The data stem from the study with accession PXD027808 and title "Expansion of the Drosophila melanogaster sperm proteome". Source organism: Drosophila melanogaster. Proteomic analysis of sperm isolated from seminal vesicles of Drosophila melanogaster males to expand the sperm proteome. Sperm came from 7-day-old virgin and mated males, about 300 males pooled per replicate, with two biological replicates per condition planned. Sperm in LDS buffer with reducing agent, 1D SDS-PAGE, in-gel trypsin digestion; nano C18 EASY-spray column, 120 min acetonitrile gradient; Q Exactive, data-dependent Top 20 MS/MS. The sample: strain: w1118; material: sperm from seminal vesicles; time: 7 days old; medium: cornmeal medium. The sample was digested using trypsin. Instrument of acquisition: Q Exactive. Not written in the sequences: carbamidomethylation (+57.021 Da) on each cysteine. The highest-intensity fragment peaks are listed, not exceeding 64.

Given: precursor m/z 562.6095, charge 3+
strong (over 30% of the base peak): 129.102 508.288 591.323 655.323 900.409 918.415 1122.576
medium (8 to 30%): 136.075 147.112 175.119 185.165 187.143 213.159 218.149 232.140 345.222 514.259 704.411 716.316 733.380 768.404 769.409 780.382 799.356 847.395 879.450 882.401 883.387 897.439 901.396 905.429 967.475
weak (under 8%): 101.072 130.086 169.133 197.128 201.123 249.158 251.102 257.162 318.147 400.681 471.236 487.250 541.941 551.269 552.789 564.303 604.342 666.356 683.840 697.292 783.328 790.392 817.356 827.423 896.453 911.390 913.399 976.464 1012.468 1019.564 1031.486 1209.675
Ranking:
1. KQQESDTTIM[Oxidation]YLGR | 99%
Modified residues: oxidation on M10 | Chemical formula: C70H116N20O26S | Precursor mass error: -1.4 ppm | Explained intensity: 56% | Bonds covered: 10 of 13 | Observed mass: 1684.807 Da
Annotated peaks: 101.07 is Q immonium; 136.08 is Y immonium; 175.12 is y1; 232.14 is y2; 257.16 is b2; 345.22 is y3; 400.68 is b7-NH3 2+; 508.29 is y4; 514.26 is b4; 591.32 is y5-CH4SO; 655.32 is y5; 704.41 is y6-CH4SO; 716.32 is b6; 768.40 is y6; 799.36 is b7-H2O; 817.36 is b7; 900.41 is b8-H2O; 901.40 is b8-NH3; 918.42 is b8; 1031.49 is b9